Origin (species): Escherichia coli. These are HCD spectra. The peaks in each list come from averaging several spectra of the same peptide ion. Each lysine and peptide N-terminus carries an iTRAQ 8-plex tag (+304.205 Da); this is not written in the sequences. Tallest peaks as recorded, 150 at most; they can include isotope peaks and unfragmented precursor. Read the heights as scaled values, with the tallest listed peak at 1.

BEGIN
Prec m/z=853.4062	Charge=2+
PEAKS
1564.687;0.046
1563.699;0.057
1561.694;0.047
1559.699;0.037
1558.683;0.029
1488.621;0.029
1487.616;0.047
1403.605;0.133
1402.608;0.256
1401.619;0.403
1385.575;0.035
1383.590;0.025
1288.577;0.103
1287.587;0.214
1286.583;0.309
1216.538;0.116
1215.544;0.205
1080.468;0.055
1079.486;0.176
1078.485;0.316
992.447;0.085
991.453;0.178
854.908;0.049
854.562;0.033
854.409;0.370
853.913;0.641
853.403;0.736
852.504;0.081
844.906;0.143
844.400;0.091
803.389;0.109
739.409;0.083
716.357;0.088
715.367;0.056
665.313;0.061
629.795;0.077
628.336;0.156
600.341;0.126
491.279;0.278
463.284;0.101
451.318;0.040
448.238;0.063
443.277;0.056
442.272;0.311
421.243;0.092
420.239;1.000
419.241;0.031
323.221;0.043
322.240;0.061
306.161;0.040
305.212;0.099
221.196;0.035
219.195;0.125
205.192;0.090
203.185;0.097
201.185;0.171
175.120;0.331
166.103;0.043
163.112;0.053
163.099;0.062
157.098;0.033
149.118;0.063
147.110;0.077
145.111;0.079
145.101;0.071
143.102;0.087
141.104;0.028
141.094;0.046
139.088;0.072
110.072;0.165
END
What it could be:
1. DAHSGMSGPNAAMR, 99%
Elemental formula: C61[13C]7H112N23[15N]O23S2 | Intensity explained: 67%
Identified fragments: 420.239 = b1 | 853.403 = precursor^2 | 853.913 = precursor^2+i | 854.409 = precursor^2+2i | 175.120 = y1 | 1078.485 = y11 | 1286.583 = y13 | 491.279 = b2 | 1287.587 = y13+i | 1215.544 = y12 | 991.453 = y10 | 1079.486 = y11+i | 110.072 = H immonium | 628.336 = b3 | 844.906 = precursor-NH3^2 | 600.341 = a3 | 1216.538 = y12+i | 803.389 = y8 | 1288.577 = y13+2i | 463.284 = a2 | 305.212 = cleaved tag | 421.243 = b1+i | 844.400 = precursor-H2O^2 | 716.357 = y7 | 992.447 = y10+i | 629.795 = b10^2 | 448.238 = y4 | 665.313 = b11^2 | 715.367 = b4 | 854.908 = precursor^2+3i | 306.161 = y2